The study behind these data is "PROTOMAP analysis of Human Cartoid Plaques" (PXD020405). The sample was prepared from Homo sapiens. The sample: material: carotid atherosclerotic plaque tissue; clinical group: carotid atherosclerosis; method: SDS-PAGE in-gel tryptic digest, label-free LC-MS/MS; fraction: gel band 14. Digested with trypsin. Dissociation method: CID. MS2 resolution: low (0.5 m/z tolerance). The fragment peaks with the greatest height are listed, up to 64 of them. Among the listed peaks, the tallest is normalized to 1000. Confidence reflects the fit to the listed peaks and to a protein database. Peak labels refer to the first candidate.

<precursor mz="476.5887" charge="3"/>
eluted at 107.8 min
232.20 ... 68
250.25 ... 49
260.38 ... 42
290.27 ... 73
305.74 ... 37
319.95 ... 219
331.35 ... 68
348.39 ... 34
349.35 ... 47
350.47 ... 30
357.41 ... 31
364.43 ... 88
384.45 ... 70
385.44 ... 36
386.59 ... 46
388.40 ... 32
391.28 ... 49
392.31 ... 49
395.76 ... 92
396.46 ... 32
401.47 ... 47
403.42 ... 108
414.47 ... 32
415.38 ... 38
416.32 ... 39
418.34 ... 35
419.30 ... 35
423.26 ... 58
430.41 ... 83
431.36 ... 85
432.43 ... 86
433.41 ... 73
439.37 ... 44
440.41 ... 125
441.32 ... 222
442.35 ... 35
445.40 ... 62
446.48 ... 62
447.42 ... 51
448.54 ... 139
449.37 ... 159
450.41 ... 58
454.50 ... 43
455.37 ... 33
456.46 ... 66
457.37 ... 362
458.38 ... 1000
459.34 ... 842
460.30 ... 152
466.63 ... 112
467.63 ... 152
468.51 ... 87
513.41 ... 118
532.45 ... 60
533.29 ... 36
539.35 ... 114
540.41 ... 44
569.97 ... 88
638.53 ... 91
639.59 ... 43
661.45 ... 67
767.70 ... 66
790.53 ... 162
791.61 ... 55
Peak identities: 290.27 y2 +DR | 403.42 y3 +L | 532.45 y4 +E | 661.45 y5 +E | 790.53 y6 +E | 395.76 y6^2+ | 539.35 b4 | 638.53 b5 +V | 319.95 b5^2+ | 513.41 b8^2+ +EEE | 569.97 b9^2+ +L | 540.41 b4 isotope | 639.59 b5 isotope | 791.61 y6 isotope
Putative peptide: [Formyl]-RIQLVEEELDR, moderate, 70%